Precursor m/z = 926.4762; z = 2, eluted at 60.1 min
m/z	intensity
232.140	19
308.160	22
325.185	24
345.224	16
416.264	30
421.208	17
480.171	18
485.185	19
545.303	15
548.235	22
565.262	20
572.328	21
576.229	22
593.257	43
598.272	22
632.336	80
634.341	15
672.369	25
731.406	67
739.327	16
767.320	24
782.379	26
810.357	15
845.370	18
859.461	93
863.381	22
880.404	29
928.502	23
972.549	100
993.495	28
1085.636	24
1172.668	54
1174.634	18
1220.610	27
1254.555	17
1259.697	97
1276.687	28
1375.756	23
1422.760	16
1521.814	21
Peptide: ISDNYSSLLQVSEALGR (prob. 0.99)
Modified residues: none
Monoisotopic mass: 1850.9374 Da
Error: +0.2 ppm
Intensity explained: 70%
Backbone bonds with an ion: 12 of 16
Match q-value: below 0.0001
Protein match: E3 ubiquitin-protein ligase RGLG1 (RGLG1, Q9SS90)
Protein positions: 133-149
Ions assigned:
  232.140 y(2)+
  345.224 y(3)+
  416.264 y(4)+
  545.303 y(5)+
  632.336 y(6)+
  731.406 y(7)+
  859.461 y(8)+
  972.549 y(9)+
  1085.636 y(10)+
  1172.668 y(11)+
  1259.697 y(12)+
  1422.760 y(13)+
  593.257 b(5)+
  767.320 b(7)+
  880.404 b(8)+
  993.495 b(9)+
  1220.610 b(11)+
  576.229 b(5)-NH3+
  863.381 b(8)-NH3+
  565.262 a(5)+
  739.327 a(7)+
  480.171 int. SDNY

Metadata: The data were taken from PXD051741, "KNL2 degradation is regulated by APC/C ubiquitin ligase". Organism of origin: Arabidopsis thaliana. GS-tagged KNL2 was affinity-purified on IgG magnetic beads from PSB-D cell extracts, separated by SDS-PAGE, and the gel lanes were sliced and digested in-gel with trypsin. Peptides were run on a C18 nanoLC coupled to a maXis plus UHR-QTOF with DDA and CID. Sample details: extract: IgG bead affinity purification, in-gel tryptic digest. Peptides were produced with trypsin as the protease. Acquisition instrument: maXis.